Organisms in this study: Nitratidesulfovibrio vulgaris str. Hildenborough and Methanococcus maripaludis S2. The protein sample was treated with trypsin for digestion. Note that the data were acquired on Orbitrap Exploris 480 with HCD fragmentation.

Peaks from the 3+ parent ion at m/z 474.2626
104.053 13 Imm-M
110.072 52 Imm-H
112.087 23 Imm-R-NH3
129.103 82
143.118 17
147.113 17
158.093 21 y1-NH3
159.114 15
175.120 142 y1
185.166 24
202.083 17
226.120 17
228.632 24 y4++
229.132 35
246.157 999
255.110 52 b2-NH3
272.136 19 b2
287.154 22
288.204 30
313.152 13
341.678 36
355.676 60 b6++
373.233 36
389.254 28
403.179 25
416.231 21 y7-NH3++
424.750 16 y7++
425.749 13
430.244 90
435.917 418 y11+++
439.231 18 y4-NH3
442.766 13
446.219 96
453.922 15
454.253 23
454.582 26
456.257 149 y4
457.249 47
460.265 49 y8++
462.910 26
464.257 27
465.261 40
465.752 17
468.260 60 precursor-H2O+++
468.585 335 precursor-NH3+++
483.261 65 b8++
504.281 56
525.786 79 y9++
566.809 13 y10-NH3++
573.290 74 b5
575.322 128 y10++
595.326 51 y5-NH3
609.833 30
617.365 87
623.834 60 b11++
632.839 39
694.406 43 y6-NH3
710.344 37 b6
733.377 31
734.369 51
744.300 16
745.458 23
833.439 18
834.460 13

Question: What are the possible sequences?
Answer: DRVMAHVRPPSR 0.99